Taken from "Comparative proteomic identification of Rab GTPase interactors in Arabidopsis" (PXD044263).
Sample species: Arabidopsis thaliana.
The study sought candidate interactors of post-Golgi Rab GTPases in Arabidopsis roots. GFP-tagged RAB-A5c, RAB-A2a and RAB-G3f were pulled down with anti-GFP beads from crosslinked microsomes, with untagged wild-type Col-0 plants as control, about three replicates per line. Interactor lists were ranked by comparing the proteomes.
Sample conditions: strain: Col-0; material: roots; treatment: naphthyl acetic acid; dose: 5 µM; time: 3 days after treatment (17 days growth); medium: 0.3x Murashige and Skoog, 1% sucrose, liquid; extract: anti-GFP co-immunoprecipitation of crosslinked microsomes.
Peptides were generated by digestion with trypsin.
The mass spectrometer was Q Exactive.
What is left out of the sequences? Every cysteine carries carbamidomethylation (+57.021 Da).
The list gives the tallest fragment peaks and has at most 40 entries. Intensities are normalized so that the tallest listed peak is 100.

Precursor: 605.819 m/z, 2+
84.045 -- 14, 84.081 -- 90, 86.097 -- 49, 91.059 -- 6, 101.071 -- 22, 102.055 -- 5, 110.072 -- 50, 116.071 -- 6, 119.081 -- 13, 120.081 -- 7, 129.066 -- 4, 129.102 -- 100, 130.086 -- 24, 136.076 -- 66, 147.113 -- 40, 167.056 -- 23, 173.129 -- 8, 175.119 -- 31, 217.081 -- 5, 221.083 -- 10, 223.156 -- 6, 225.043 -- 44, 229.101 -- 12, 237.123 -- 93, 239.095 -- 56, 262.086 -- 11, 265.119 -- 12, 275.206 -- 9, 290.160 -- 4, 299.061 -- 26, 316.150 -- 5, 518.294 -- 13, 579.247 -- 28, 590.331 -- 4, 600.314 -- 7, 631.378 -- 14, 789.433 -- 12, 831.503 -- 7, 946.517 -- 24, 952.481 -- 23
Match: TYDTVIAGDKK [99%]
Modified residues: none; Backbone bonds with an ion: 6 of 10; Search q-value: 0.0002; Precursor neutral mass: 1209.623 Da
Annotation: 147.11 -> y1+ +K; 275.21 -> y2+ +K; 518.29 -> y5+ +AGD; 631.38 -> y6+ +I; 831.50 -> y8+ +TV; 946.52 -> y9+ +D; 265.12 -> b2+ +TY; 129.10 -> y1-H2O+; 130.09 -> y1-NH3+; 237.12 -> a2+; 316.15 -> internal DTV; 84.08 -> immonium K-NH3; 86.10 -> immonium L/I; 136.08 -> immonium Y